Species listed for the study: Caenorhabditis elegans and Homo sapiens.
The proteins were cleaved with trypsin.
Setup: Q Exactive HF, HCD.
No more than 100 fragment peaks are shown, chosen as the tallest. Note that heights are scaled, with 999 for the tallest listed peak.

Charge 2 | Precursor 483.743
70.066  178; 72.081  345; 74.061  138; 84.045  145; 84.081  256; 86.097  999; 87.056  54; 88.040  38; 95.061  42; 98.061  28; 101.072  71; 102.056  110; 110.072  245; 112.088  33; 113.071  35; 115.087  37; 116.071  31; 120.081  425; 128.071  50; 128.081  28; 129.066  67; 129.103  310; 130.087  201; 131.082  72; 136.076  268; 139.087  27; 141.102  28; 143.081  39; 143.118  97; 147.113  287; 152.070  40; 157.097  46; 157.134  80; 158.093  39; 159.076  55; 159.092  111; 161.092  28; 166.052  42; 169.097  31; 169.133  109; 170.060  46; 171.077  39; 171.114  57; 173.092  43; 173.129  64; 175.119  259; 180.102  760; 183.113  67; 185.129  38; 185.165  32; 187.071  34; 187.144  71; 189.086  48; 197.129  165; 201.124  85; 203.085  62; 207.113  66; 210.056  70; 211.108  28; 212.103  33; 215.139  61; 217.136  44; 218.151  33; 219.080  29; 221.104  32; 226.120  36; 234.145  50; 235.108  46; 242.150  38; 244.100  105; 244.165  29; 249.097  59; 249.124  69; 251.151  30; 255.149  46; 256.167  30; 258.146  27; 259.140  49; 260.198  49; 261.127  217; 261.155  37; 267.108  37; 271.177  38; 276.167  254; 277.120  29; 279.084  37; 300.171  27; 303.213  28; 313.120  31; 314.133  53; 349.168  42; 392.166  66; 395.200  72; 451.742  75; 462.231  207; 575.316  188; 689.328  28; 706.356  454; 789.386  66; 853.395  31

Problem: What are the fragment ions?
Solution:
y1 175.12
y2 276.17
y4 462.23
y5 575.32
y6 706.36
y7 853.40
b2 261.13
b3 392.17
y1-NH3 158.09
y2-NH3 259.14
y6-NH3 689.33
b2-CH4SO 197.13
precursor-CH4SO(2+) 451.74
Imm-T 74.06
Imm-E-H2O 84.05
Imm-L/I 86.10
Imm-E 102.06
Imm-R-NH3 112.09

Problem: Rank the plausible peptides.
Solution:
1. LM(ox)MLGETR - 99%

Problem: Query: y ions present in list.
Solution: y1, y2, y4, y5, y6 and y7.

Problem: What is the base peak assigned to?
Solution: m/z 86.097 is identified as Imm-L/I, representing the immonium ion of leucine or isoleucine.

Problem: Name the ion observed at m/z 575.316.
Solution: The signal at m/z 575.316 is annotated y5: the last 5 residues (LGETR), charge 1+.